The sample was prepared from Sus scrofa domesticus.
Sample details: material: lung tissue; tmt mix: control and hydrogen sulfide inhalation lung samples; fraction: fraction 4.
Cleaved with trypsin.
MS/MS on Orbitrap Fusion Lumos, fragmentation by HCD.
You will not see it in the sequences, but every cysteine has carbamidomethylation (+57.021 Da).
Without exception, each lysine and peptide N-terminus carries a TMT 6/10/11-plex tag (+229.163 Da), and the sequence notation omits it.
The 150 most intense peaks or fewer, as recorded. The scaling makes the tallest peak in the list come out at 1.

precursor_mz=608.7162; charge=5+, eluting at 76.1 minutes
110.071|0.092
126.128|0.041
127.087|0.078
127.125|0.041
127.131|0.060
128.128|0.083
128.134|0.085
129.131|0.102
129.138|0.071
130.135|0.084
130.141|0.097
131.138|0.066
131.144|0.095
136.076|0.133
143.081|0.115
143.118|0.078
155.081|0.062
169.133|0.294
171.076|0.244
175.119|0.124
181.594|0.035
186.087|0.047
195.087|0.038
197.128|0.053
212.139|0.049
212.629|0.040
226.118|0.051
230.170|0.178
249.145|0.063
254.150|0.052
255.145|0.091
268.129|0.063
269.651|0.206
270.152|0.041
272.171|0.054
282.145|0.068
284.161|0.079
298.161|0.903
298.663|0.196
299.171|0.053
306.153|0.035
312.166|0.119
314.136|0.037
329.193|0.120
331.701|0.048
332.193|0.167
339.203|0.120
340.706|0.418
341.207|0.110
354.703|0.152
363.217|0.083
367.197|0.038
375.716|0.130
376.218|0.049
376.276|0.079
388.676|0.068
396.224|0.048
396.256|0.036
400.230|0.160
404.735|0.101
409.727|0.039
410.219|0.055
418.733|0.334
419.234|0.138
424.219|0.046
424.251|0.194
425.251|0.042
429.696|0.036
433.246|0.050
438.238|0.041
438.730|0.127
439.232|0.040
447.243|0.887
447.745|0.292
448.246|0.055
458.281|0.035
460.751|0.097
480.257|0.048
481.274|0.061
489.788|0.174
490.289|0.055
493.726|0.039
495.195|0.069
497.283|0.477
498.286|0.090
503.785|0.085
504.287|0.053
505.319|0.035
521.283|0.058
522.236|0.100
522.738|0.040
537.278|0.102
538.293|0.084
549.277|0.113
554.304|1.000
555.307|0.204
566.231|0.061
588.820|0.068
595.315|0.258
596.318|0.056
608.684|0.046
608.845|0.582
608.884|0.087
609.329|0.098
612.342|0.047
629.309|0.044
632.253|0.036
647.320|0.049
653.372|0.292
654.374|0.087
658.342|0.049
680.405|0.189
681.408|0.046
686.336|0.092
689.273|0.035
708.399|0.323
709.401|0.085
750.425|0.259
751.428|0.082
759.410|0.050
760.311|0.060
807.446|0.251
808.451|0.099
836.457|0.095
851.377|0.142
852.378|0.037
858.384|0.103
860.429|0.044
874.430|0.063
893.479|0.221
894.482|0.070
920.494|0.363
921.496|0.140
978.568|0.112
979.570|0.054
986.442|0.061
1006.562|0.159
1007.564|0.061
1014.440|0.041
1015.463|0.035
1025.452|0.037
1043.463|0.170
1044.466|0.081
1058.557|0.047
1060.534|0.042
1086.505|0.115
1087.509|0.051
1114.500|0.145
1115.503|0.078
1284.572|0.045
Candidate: GHNGLQGLP(ox)GLAGHHGDQGAP(ox)GPVGPAGPR
Probability: 65%
Alternative assignments: nothing close
Measured neutral mass: 3038.545 Da
Peak annotations: 175.119 -> y(1) | 272.171 -> y(2) | 329.193 -> y(3) | 400.230 -> y(4) | 497.283 -> y(5) | 249.145 -> y(5)^2+ | 554.304 -> y(6) | 653.372 -> y(7) | 750.425 -> y(8) | 375.716 -> y(8)^2+ | 807.446 -> y(9) | 920.494 -> y(10) | 460.751 -> y(10)^2+ | 424.251 -> b(2) | 212.629 -> b(2)^2+ | 538.293 -> b(3) | 269.651 -> b(3)^2+ | 595.315 -> b(4) | 298.161 -> b(4)^2+ | 708.399 -> b(5) | 354.703 -> b(5)^2+ | 836.457 -> b(6) | 418.733 -> b(6)^2+ | 893.479 -> b(7) | 447.243 -> b(7)^2+ | 1006.562 -> b(8) | 503.785 -> b(8)^2+ | 588.820 -> b(10)^2+ | 1060.534 -> b(20)^2+ | 255.145 -> y(2)-NH3 | 312.166 -> y(3)-NH3 | 480.257 -> y(5)-NH3 | 537.278 -> y(6)-NH3 | 409.727 -> b(6)-H2O^2+ | 410.219 -> b(6)-NH3^2+ | 438.238 -> b(7)-H2O^2+ | 438.730 -> b(7)-NH3^2+ | 396.256 -> a(2) | 680.405 -> a(5) | 978.568 -> a(8) | 127.087 -> internal GP-CO | 143.081 -> internal P(ox)G-CO | 155.081 -> internal GP | 169.133 -> internal PV-CO | 171.076 -> internal P(ox)G | 186.087 -> internal QG | 195.087 -> internal GH | 197.128 -> internal PV | 226.118 -> internal GPA | 254.150 -> internal GPV | 268.129 -> internal P(ox)GP | 284.161 -> internal GLP(ox) | 299.171 -> internal GLQ | 367.197 -> internal P(ox)GPV | 424.219 -> internal P(ox)GPVG | 549.277 -> internal P(ox)GLAGH | 110.071 -> imm. H | 230.170 -> whole tag | 126.128 -> reporter | 127.125 -> reporter | 127.131 -> reporter | 128.128 -> reporter | 128.134 -> reporter | 129.131 -> reporter | 129.138 -> reporter | 130.135 -> reporter | 130.141 -> reporter | 131.138 -> reporter | 131.144 -> reporter | 270.152 -> b(3)^2+ isotope | 298.663 -> b(4)^2+ isotope | 376.218 -> y(8)^2+ isotope | 419.234 -> b(6)^2+ isotope | 425.251 -> b(2) isotope | 439.232 -> b(7)-NH3^2+ isotope | 447.745 -> b(7)^2+ isotope | 448.246 -> b(7)^2+ 2nd isotope | 498.286 -> y(5) isotope | 504.287 -> b(8)^2+ isotope | 555.307 -> y(6) isotope | 596.318 -> b(4) isotope | 654.374 -> y(7) isotope | 681.408 -> a(5) isotope | 709.401 -> b(5) isotope | 751.428 -> y(8) isotope | 808.451 -> y(9) isotope | 894.482 -> b(7) isotope | 921.496 -> y(10) isotope | 979.570 -> a(8) isotope | 1007.564 -> b(8) isotope